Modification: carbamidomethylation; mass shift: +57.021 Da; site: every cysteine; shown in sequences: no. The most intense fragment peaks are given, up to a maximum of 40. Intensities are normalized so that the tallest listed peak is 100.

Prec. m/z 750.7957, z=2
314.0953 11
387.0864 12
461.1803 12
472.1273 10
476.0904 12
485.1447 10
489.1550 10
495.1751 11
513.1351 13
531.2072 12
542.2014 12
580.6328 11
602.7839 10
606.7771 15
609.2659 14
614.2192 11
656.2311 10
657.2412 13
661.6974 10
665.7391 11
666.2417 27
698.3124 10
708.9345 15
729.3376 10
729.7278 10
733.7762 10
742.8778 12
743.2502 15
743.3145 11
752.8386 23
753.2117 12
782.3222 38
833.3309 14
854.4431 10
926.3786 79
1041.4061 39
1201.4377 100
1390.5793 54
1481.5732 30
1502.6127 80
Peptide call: GLECDGSSSLCCR (confidence 0.99)
Modified residues: only the fixed ones | Elemental formula: C55H93N19O24S3 | Calculated mass: 1499.5803 Da | Error: -2.3 ppm | Share of listed intensity explained: 35% | Cleavages seen: 6 of 12 | Precursor neutral mass: 1499.577 Da | Residues whose order the peaks leave open: G1-L2, G6-S7, S8-L10, C11-R13
Fragment matches:
314.0953 11 unassigned
387.0864 12 unassigned
461.1803 12 unassigned
472.1273 10 unassigned
476.0904 12 unassigned
485.1447 10 unassigned
489.1550 10 unassigned
495.1751 11 y3
513.1351 13 unassigned
531.2072 12 unassigned
542.2014 12 unassigned
580.6328 11 unassigned
602.7839 10 unassigned
606.7771 15 unassigned
609.2659 14 unassigned
614.2192 11 b6-H2O
656.2311 10 unassigned
657.2412 13 unassigned
661.6974 10 unassigned
665.7391 11 y11(2+)
666.2417 27 unassigned
698.3124 10 unassigned
708.9345 15 unassigned
729.3376 10 unassigned
729.7278 10 unassigned
733.7762 10 unassigned
742.8778 12 unassigned
743.2502 15 unassigned
743.3145 11 unassigned
752.8386 23 unassigned
753.2117 12 unassigned
782.3222 38 y6
833.3309 14 unassigned
854.4431 10 unassigned
926.3786 79 y8
1041.4061 39 y9
1201.4377 100 y10
1390.5793 54 unassigned
1481.5732 30 unassigned
1502.6127 80 unassigned

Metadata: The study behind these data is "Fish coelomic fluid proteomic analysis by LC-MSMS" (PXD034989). Peptides were produced with trypsin as the protease. The instrument used was timsTOF Pro.